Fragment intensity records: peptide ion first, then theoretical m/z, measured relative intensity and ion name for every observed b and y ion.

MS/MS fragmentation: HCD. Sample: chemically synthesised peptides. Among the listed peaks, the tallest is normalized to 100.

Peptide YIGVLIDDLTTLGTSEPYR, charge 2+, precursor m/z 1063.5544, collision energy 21
175.119 6 y1
277.155 12 b2
334.176 15 b3
433.245 39 b4
435.235 47 y3
546.329 39 b5
564.278 20 y4
651.310 21 y5
659.413 31 b6
752.357 20 y6
774.440 11 b7
790.894 1 y14²⁺
809.379 100 y7
847.436 4 y15²⁺
889.467 15 b8
896.970 3 y16²⁺
922.463 30 y8
925.481 14 y17²⁺
982.023 1 y18²⁺
1002.551 17 b9
1023.511 38 y9
1103.598 13 b10
1124.558 37 y10
1204.646 10 b11
1237.642 10 y11
1317.730 17 b12
1352.669 15 y12
1374.751 6 b13
1467.696 51 y13
1475.799 4 b14
1562.831 4 b15
1580.780 33 y14
1691.874 6 b16
1693.864 31 y15
1792.933 1 y16
1849.954 5 y17

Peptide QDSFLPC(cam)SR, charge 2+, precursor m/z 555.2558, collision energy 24
175.119 1 y1
244.093 10 b2
260.121 3 y4²⁺
262.151 1 y2
316.663 2 y5²⁺
331.125 4 b3
422.182 2 y3
478.193 4 b4
519.234 100 y4
591.277 5 b5
632.318 17 y5
779.387 8 y6
866.419 17 y7
981.446 4 y8

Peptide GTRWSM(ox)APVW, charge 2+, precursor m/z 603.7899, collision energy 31
205.097 63 y1
304.166 6 y2
315.178 8 b3
368.166 3 b6²⁺
401.218 28 y3
403.684 22 b7²⁺
452.211 45 b8²⁺
472.255 6 y4
501.257 4 b4
501.745 7 b9²⁺
588.289 4 b5
735.324 18 b6
806.361 100 b7
903.414 2 b8
1002.483 81 b9

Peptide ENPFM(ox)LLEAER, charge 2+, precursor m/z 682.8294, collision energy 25
175.119 3 y1
244.093 7 b2
304.162 2 y2
341.146 1 b3
375.199 7 y3
439.226 1 y7²⁺
488.214 1 b4
504.241 12 y4
512.760 1 y8²⁺
561.287 100 y9²⁺
617.325 12 y5
635.249 1 b5
730.409 13 y6
748.333 1 b6
861.417 1 b7
877.445 10 y7
990.460 1 b8
1024.513 4 y8
1061.497 1 b9
1121.566 12 y9
1190.540 1 b10
1235.609 1 y10

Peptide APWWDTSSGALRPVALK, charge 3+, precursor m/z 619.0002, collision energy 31
147.113 25 y1
169.097 37 b2
260.197 13 y2
331.234 8 y3
355.176 20 b3
462.803 2 y9²⁺
506.319 5 y10²⁺
527.355 10 y5
541.256 2 b4
549.835 11 y11²⁺
600.359 33 y12²⁺
656.283 3 b5
657.872 66 y13²⁺
664.823 2 b12²⁺
683.456 6 y6
750.912 100 y14²⁺
757.330 1 b6
762.883 8 b14²⁺
796.540 6 y7
798.402 6 b15²⁺
843.952 49 y15²⁺
854.944 1 b16²⁺
867.577 4 y8
892.478 3 y16²⁺
924.599 12 y9
1011.631 11 y10
1098.663 10 y11
1199.711 8 y12
1314.738 15 y13
1500.817 2 y14